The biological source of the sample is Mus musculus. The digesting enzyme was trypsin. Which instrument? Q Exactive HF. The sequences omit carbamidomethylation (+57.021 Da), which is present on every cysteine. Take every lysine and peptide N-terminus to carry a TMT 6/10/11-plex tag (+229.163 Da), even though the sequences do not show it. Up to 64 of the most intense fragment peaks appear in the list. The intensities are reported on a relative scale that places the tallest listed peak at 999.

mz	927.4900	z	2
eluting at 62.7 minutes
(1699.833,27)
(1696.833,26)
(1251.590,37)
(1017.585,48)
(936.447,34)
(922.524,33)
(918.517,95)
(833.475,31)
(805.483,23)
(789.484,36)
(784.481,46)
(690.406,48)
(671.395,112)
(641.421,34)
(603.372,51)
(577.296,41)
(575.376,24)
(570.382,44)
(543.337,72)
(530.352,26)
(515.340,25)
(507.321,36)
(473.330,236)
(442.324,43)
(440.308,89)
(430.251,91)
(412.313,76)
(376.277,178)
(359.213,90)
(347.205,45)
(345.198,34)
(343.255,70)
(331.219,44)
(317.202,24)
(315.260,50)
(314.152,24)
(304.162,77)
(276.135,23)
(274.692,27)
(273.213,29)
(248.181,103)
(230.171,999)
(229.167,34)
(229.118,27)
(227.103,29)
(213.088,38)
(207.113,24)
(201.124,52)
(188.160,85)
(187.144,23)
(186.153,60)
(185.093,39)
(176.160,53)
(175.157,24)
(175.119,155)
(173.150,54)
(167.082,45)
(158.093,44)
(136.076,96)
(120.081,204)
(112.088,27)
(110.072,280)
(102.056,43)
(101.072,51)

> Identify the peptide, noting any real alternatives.
PLYSVEVMETETAR
How sure: highly likely, 90%

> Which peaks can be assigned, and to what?
102.056 -> Imm-E, 112.088 -> Imm-R-NH3, 136.076 -> Imm-Y, 158.093 -> y1-NH3, 175.119 -> y1, 230.171 -> cleaved tag, 347.205 -> y3, 412.313 -> a2, 440.308 -> b2, 575.376 -> a3, 577.296 -> y5, 603.372 -> b3, 690.406 -> b4, 918.517 -> b6, 936.447 -> y8, 1017.585 -> b7, 1251.590 -> y11